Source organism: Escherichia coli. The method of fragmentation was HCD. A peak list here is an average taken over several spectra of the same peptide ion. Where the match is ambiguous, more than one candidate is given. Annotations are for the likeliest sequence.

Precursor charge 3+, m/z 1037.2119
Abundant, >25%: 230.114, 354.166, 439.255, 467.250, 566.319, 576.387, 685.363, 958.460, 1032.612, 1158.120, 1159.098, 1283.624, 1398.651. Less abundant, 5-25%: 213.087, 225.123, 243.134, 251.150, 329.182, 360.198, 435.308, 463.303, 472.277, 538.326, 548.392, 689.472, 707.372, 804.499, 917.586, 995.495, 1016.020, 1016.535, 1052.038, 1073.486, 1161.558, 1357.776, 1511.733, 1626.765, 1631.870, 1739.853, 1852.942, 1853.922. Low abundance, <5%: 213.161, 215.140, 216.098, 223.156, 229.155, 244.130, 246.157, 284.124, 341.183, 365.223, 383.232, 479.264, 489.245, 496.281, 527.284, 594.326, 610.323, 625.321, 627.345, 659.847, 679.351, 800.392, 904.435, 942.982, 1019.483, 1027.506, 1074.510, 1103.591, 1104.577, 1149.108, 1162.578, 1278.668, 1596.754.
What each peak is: 223.156 -> a2, 246.157 -> y2, 251.150 -> b2, 360.198 -> y3, 439.255 -> internal-IDPI, 463.303 -> internal-VLLH, 472.277 -> internal-CRVL, 479.264 -> internal-HLID, 489.245 -> y4, 685.363 -> y6, 800.392 -> y7, 958.460 -> y9, 995.495 -> y18²⁺, 1052.038 -> y19²⁺, 1073.486 -> y10, 1149.108 -> y21-H2O²⁺, 1158.120 -> y21²⁺, 1278.668 -> y23-H2O²⁺, 1283.624 -> y12, 1398.651 -> y13, 1511.733 -> y14, 1626.765 -> y15, 1739.853 -> y16, 1852.942 -> y17, 1853.922 -> y17 13C
Proposed peptides: {"HLERCRVLLHLIDIDPIDGTDPVENAR": 0.99}
Elemental formula: C134H221N41O42S; Monoisotopic mass: 3108.6139 Da; Share of listed intensity explained: 44%; Protein match: GTPase ObgE/CgtA (obgE, P42641); Protein's organism: Escherichia coli; Order taken from the database: H1-L2, E3-R6, V7-L8, P16-I17, G19-T20, P22-V23, A26-R27